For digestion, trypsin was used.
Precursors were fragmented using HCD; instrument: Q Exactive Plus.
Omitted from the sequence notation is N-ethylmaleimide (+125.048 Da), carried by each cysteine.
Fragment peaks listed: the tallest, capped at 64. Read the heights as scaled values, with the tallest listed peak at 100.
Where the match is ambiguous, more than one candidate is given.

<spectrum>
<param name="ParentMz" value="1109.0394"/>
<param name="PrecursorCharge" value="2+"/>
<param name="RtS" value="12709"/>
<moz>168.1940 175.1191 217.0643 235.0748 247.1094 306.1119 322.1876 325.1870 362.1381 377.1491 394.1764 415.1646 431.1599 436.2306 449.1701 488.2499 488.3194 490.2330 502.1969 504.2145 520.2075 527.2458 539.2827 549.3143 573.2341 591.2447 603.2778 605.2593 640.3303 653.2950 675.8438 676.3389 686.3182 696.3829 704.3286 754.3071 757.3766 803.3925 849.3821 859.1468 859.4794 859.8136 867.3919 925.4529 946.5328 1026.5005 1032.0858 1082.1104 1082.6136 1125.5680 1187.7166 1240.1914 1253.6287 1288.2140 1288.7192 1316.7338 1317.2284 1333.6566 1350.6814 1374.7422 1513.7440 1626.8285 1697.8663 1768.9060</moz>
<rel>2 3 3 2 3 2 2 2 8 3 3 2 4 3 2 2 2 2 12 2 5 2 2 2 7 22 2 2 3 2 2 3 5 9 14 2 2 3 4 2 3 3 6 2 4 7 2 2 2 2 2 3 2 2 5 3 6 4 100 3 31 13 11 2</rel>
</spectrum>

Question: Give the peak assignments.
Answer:
mz,ion
175.1191,y1 +R
322.1876,y2 +F
436.2306,y3 +N
549.3143,y4 +L
696.3829,y5 +F
925.4529,y7 +ND
1026.5005,y8 +T
1125.5680,y9 +V
1253.6287,y10 +Q
1350.6814,y11 +P
675.8438,y11++
1513.7440,y12 +Y
757.3766,y12++
1626.8285,y13 +L
1697.8663,y14 +A
1768.9060,y15 +A
362.1381,b3 +DVM(+15.99)
449.1701,b4 +S
520.2075,b5 +A
591.2447,b6 +A
704.3286,b7 +L
867.3919,b8 +Y
1333.6566,y11-NH3
431.1599,b4-H2O
502.1969,b5-H2O
527.2458,b6-CH4SO
573.2341,b6-H2O
640.3303,b7-CH4SO
686.3182,b7-H2O
803.3925,b8-CH4SO
849.3821,b8-H2O
217.0643,int(M(+15.99)S-H2O)
235.0748,int(M(+15.99)S)
247.1094,int(VM(+15.99))
306.1119,int(M(+15.99)SA)
325.1870,int(PQV)
377.1491,int(M(+15.99)SAA)
488.2499,int(YPQV)
490.2330,int(NDFL)

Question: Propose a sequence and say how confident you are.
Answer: DVM(+15.99)SAALYPQVTNDFLNFR
Certainty: 99%

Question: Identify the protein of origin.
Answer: Pyruvate carboxylase (Pcb, Q0E9E2), residues 1024 to 1042 (shared; other genes: 1).

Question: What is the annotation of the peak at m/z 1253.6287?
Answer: m/z 1253.6287: y10, the last 10 residues (QVTNDFLNFR), charge 1+.